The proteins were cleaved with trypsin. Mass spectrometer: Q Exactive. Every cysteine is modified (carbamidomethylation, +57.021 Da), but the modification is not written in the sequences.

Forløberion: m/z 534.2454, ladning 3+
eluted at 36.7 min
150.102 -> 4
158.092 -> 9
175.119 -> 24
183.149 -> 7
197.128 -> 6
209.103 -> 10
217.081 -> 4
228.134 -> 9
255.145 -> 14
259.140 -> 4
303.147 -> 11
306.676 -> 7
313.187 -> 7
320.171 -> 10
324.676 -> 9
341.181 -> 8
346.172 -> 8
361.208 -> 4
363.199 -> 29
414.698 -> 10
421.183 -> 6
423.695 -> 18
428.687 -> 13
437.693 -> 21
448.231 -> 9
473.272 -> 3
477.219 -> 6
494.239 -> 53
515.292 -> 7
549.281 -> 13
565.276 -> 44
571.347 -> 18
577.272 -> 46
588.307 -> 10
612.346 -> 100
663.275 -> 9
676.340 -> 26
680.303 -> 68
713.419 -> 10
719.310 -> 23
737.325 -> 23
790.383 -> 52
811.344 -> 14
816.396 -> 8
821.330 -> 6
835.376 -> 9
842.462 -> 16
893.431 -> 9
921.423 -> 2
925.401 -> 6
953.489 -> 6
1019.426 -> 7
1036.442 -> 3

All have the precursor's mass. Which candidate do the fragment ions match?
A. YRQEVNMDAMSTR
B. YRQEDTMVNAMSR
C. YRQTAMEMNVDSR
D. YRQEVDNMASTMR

YRQEVNMDAMSTR, candidate A.

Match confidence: 99%
Annotated peaks:
y(1)	175.12
y(3)	363.20
y(4)	494.24
y(5)	565.28
y(6)	680.30
y(7)	811.34
b(2)	320.17
b(3)	448.23
b(4)	577.27
b(5)	676.34
b(6)	790.38
b(7)	921.42
b(8)	1036.44
y(1)-NH3	158.09
y(2)-NH3	259.14
y(3)-NH3	346.17
b(2)-NH3	303.15
b(8)-NH3	1019.43
a(4)	549.28
a(7)	893.43